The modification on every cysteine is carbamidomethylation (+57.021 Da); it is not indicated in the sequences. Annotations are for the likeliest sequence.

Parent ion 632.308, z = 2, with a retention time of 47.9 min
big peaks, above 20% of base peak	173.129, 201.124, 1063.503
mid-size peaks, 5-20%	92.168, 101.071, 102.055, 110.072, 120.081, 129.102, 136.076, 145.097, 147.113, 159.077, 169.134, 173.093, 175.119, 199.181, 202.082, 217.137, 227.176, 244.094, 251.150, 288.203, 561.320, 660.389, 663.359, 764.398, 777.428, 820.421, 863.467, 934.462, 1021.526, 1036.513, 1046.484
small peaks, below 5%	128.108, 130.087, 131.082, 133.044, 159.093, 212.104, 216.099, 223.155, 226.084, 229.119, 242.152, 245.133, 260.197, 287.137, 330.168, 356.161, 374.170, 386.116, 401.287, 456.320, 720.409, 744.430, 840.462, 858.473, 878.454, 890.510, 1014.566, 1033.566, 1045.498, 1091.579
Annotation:
102.055: Imm-E
133.044: Imm-C(cam)
173.129: a2
175.119: y1
199.181: int IL-CO
201.124: b2
216.099: int EN-CO
226.084: int EN-H2O
227.176: int IL
229.119: int VE
244.094: int EN
288.203: y2
330.168: b3
401.287: y3
561.320: y4
660.389: y5
820.421: y6
934.462: y7
1045.498: y8-H2O
1046.484: y8-NH3
1063.503: y8
Top hit: TVENCVCILR, probability 0.90
Molecular formula: C51H90N16O17S2
Theoretical neutral mass: 1262.6111 Da
Source protein: Catenin delta-2 (Ctnnd2, O35927)
Residues: 757-766
Organism: Mus musculus
Residues the ladder does not order: T1-V2

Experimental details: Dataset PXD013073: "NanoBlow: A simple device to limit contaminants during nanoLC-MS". The sample was sourced from Mus musculus. Sample details: material: brain tryptic digest; dose: 100 ng peptide injected. Digestion of the proteins employed trypsin. Precursors were fragmented using HCD; instrument: Q Exactive.